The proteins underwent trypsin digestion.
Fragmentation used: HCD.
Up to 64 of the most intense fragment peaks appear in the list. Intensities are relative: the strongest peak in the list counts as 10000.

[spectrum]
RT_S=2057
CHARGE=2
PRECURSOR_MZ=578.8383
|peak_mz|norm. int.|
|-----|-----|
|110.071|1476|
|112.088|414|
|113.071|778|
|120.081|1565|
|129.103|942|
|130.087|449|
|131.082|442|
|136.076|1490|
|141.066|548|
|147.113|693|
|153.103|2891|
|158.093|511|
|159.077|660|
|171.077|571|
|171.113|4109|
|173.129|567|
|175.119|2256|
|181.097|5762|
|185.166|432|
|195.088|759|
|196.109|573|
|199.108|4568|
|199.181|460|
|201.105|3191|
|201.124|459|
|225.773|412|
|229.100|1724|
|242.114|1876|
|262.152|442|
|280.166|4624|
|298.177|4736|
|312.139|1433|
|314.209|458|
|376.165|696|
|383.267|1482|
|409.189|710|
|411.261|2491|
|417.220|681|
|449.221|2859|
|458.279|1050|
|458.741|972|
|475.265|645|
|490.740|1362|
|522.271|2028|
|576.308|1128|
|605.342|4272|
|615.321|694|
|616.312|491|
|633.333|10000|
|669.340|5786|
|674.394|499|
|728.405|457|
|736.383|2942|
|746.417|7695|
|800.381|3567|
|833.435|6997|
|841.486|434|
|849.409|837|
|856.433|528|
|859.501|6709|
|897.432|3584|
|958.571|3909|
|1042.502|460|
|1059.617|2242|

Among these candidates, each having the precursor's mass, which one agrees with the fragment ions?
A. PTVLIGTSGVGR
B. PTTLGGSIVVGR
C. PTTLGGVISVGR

A fits best. Count of matched b and y ions: 11 for A, 4 for B and 4 for C.

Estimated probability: 99%
Annotation: 633.333 = y7, 746.417 = y8, 859.501 = y9, 181.097 = b2-H2O, 298.177 = b3, 280.166 = b3-H2O, 199.108 = b2, 171.113 = a2, 958.571 = y10, 411.261 = b4, 175.119 = y1, 1059.617 = y11, 383.267 = a4, 576.308 = y6, 615.321 = y7-H2O, 159.077 = int(GT), 475.265 = y5, 173.129 = int(TV-CO), 141.066 = int(GT-H2O), 158.093 = y1-NH3, 616.312 = y7-NH3, 201.124 = int(TV), 314.209 = int(TVL), 728.405 = y8-H2O, 131.082 = int(GT-CO), 841.486 = y9-H2O, 112.088 = imm. R-NH3